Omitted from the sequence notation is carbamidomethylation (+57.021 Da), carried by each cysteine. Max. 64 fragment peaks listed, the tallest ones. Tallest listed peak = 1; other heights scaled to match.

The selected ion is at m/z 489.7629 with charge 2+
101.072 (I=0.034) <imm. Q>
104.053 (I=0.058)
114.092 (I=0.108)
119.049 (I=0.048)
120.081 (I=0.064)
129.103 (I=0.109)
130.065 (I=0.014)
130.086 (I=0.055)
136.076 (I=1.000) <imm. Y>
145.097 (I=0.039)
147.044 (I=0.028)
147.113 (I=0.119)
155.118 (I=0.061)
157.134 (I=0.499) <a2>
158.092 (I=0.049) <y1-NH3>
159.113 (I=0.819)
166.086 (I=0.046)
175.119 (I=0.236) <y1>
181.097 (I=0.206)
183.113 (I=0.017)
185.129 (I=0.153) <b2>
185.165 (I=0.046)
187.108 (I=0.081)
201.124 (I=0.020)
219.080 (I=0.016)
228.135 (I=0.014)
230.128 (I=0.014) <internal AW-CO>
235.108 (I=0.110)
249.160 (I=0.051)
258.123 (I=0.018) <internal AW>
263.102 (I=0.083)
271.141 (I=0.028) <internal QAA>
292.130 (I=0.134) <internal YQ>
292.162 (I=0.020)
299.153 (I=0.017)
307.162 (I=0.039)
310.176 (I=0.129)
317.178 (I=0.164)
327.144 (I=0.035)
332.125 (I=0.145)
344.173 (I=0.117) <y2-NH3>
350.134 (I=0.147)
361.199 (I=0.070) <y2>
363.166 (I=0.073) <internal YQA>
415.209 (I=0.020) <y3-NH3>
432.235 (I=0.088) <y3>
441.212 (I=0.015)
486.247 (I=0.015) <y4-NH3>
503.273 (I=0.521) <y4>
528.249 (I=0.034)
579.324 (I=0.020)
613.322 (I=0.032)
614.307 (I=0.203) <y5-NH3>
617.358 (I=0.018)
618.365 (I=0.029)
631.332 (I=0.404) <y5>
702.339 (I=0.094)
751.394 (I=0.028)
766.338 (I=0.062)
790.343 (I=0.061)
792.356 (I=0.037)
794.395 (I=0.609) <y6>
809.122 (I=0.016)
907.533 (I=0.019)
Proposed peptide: ALYQAAWR (99%)
Mods: none | Monoisotopic mass: 977.5083 Da | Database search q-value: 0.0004

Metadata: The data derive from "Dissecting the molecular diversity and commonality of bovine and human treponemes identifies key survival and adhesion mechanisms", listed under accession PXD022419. The sample: organism: Treponema pedis; material: cell pellet. The peptides result from digestion with trypsin. Data were collected on Q Exactive.